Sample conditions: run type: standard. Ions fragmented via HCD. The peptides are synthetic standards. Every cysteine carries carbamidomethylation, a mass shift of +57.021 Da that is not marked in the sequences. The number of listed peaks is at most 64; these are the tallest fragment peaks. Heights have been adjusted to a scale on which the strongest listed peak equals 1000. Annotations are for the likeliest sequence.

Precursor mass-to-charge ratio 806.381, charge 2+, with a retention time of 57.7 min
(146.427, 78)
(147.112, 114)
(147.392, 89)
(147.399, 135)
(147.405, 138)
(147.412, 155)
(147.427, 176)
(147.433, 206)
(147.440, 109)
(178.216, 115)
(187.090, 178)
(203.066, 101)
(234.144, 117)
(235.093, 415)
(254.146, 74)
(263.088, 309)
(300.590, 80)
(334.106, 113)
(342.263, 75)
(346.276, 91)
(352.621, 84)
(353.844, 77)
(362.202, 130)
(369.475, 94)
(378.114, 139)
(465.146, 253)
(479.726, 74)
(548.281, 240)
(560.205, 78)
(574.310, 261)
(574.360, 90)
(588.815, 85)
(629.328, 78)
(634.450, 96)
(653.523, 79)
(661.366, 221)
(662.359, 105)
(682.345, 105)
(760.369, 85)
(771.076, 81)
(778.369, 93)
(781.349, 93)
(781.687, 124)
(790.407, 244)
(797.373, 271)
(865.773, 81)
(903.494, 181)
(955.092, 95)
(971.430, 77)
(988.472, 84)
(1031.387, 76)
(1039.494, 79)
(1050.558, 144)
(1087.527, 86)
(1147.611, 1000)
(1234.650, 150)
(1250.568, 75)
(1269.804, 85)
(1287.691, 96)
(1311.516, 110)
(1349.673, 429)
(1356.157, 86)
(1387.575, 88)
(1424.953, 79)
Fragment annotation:
147.112 y1
203.066 int DS
234.144 y2
235.093 a2
263.088 b2
334.106 int MDS
362.202 y3
378.114 b3
465.146 b4
548.281 y4
574.310 y9(2+)
661.366 y5
790.407 y6
797.373 parent-18(2+)
903.494 y7
1050.558 y8
1147.611 y9
1234.650 y10
1349.673 y11
Peptide: MMDSPFLELWQSK
How sure: 0.99
Other candidates: n/a
PTMs: none; Theoretical neutral mass: 1610.7473 Da; Intensity explained: 52%; Precursor neutral mass: 1610.747 Da; Residues whose order the peaks leave open: none